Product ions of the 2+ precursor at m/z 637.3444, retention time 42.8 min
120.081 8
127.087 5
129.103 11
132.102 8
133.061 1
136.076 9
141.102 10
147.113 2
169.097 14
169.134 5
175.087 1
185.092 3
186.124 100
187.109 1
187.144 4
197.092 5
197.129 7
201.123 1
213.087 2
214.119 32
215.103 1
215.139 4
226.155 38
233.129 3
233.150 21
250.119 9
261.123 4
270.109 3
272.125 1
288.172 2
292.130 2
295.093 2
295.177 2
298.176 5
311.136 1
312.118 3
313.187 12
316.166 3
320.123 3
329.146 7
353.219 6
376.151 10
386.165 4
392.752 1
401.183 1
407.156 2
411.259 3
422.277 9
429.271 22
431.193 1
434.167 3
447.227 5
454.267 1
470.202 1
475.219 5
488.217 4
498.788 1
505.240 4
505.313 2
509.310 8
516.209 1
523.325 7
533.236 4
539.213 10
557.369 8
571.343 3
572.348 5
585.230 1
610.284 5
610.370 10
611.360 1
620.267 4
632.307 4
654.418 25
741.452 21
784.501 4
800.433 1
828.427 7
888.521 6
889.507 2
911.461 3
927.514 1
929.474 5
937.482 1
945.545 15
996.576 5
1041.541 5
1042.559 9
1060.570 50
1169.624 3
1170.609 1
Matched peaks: 132.102 -> y1+ +L, 233.150 -> y2+ +T, 429.271 -> y4+ +PV, 557.369 -> y5+ +K, 654.418 -> y6+ +P, 741.452 -> y7+ +S, 888.521 -> y8+ +F, 945.545 -> y9+ +G, 1060.570 -> y10+ +D, 214.119 -> b2+ +NV, 329.146 -> b3+ +D, 386.165 -> b4+ +G, 533.236 -> b5+ +F, 620.267 -> b6+ +S, 1041.541 -> b10+, 215.139 -> y2-H2O+, 411.259 -> y4-H2O+, 1042.559 -> y10-H2O+, 197.092 -> b2-NH3+, 311.136 -> b3-H2O+, 312.118 -> b3-NH3+, 516.209 -> b5-NH3+, 186.124 -> a2+, 505.240 -> a5+, 169.134 -> int PV-CO, 185.092 -> int SP, 187.109 -> int VD-CO, 197.129 -> int PV, 201.123 -> int VT, 215.103 -> int VD, 226.155 -> int PK, 272.125 -> int VDG, 292.130 -> int GFS, 295.177 -> int SPK-H2O, 298.176 -> int PVT, 313.187 -> int SPK, 320.123 -> int DGF, 407.156 -> int DGFS, 422.277 -> int PKPV, 523.325 -> int PKPVT, 120.081 -> Imm-F
Rank 1: NVDGFSPKPVTL (prob. 99%)
Chemical formula: C58H92N14O18; Calculated mass: 1272.6714 Da; Matched intensity: 69%; Cleavages seen: 9 of 11; Source protein: CCA tRNA nucleotidyltransferase 1, mitochondrial (TRNT1, Q96Q11); Position in protein: 284-295; Taxon: Homo sapiens; Precursor neutral mass: 1272.674 Da; Order taken from the database: N1-V2, P9-V10

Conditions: Organism(s): Homo sapiens. Fragmented by HCD.